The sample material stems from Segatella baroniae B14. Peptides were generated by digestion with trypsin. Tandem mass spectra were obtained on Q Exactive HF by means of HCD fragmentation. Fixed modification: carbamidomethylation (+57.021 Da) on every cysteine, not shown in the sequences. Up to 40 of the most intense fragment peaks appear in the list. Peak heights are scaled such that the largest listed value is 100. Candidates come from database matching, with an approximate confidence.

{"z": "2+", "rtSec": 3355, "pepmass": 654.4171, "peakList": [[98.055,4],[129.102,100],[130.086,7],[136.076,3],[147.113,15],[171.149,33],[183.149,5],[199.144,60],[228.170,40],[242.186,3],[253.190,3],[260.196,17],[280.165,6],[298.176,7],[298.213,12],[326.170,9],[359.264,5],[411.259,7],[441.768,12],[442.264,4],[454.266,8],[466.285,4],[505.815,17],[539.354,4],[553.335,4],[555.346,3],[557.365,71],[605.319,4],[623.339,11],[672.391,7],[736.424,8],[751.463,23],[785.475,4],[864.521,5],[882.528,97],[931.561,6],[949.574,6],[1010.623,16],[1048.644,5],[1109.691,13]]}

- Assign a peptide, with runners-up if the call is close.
  #1 VVVKPLDPTVLK (0.99)

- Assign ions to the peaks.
  147.113: y1
260.196: y2
359.264: y3
557.365: y5
672.391: y6
785.475: y7
882.528: y8
441.768: y8²⁺
1010.623: y9
505.815: y9²⁺
1109.691: y10
555.346: y10²⁺
199.144: b2
298.213: b3
751.463: b7
949.574: b9
1048.644: b10
129.102: y1-H2O
130.086: y1-NH3
242.186: y2-H2O
539.354: y5-H2O
864.521: y8-H2O
931.561: b9-H2O
466.285: b9-H2O²⁺
171.149: a2
228.170: VK internal
280.165: PTV-H2O internal
298.176: PTV internal
326.170: PLD internal
411.259: PTVL internal
454.266: KPLD internal
623.339: PLDPTV internal

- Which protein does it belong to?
  Uncharacterized protein (PBR_1968, D8DWD8), residues 542 to 553.

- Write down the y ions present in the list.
  y1, y2, y3, y5, y6, y7, y8, y9 and y10.

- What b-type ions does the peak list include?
  b2, b3, b7, b9 and b10.